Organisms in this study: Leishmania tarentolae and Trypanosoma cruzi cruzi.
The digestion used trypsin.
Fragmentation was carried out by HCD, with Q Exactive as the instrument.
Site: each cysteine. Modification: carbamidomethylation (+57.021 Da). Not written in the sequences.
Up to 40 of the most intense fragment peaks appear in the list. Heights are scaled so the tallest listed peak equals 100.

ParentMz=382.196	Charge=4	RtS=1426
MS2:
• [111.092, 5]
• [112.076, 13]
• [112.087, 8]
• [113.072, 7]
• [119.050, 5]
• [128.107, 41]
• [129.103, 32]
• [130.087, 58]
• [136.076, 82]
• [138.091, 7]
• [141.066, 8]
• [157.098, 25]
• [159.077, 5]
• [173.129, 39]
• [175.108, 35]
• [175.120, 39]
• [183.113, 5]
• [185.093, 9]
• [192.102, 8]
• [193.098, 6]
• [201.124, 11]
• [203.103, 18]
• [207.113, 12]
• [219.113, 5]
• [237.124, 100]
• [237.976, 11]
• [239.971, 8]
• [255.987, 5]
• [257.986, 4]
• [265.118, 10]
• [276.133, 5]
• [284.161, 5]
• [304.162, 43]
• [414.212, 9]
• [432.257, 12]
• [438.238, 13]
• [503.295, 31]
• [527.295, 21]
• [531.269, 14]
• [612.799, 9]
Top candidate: VTTYADGTKREER
Confidence: 99%
Modified residues: none
Matched intensity: 34%
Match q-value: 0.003
Protein: Uncharacterized protein (LtaPh_3408100, A0A640KRK2)
Residues: 481-493
Organism: Leishmania tarentolae
Observed mass: 1524.755 Da
Ion assignments: 175.120: y1, 304.162: y2, 438.238: y7²⁺, 531.269: y9²⁺, 612.799: y10²⁺, 201.124: b2, 183.113: b2-H2O, 284.161: b3-H2O, 173.129: a2, 112.087: imm. R-NH3, 136.076: imm. Y
Apparently also in the isolation window: QRELIAKER (3+), giving 414.212: b3, 432.257: y3, 503.295: y4, 527.295: b4